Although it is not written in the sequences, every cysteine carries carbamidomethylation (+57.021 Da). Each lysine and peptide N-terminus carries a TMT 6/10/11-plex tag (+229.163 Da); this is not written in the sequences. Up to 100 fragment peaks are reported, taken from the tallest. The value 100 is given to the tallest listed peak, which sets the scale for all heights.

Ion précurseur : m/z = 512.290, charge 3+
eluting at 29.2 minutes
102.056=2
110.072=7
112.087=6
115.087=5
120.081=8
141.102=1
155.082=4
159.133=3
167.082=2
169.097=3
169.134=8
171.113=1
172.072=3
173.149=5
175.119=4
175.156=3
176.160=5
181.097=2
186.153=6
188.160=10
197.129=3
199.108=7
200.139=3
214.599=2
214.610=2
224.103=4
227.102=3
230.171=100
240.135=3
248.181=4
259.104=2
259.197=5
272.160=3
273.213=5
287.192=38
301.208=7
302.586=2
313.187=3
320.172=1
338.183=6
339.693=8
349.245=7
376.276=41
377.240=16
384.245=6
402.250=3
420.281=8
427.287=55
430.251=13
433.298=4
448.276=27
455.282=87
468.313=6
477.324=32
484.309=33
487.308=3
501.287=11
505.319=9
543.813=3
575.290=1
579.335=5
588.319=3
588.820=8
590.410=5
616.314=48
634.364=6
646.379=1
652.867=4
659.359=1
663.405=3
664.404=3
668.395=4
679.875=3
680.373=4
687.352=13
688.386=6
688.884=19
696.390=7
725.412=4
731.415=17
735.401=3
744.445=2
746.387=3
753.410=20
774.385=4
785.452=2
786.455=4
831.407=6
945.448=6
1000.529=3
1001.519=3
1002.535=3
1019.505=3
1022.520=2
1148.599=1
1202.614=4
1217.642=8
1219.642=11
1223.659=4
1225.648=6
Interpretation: AEADASGNLTK - confident, 99%
Modifications: only the fixed ones
Molecular formula: C59[13C]8H113N15[15N]2O23
Share of listed intensity explained: 37%
Cleavages seen: 10 of 10
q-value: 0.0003
Protein match: A-kinase anchor protein 12 (Akap12, Q9WTQ5)
Location: 1633-1643
Marked peaks: 102.056 E immonium; 230.171 cleaved tag; 259.104 internal SGN; 273.213 a1; 287.192 y3-17^2+; 301.208 b1; 376.276 y1; 430.251 b2; 477.324 y2; 501.287 b3; 588.319 a4; 590.410 y3; 616.314 b4; 659.359 a5; 687.352 b5; 744.445 y5-17; 746.387 a6; 774.385 b6; 831.407 b7; 945.448 b8

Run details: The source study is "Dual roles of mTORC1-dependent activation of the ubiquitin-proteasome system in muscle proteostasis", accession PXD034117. Organism of origin: Mus musculus. enzyme=trypsin. Spectra from Q Exactive HF.